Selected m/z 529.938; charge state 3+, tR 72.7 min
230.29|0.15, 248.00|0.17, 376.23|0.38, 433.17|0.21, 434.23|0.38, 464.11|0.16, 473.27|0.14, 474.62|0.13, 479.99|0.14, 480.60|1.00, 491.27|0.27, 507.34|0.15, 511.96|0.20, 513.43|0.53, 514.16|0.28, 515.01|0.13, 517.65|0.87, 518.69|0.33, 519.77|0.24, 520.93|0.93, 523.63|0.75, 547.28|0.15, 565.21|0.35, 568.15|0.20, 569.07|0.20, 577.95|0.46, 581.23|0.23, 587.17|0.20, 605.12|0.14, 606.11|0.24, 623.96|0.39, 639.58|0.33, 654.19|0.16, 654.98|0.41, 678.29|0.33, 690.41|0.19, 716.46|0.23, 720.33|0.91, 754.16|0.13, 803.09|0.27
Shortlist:
1) [TMT6plex]-M[Oxidation]ELTFDDDK[TMT6plex] | 0.95
PTMs: a TMT 6/10/11-plex tag on the N-terminus, oxidation on M1 and a TMT 6/10/11-plex tag on K9 | Matched intensity: 18% | Bond coverage: 4 of 8 | Protein match: Dynein axonemal heavy chain 12 (Dnah12, Q3V0Q1) | Taxon: Mus musculus | Observed mass: 1586.792 Da
Assigned peaks:
376.23  y1
491.27  y2
720.33  b4
434.23  b5++
473.27  y2-H2O
606.11  y3 or y8++

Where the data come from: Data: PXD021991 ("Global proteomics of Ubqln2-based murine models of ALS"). The study's record names Homo sapiens and Mus musculus. Recorded for this sample: material: hippocampus; tmt channels: Ubqln2 knockout and wild type littermates mixed; method: TMT10-plex SPS-MS3, Orbitrap Fusion; fraction: 12. Proteins were digested with trypsin. MS/MS fragmentation: CID. Fragment m/z values are accurate only to about 0.5.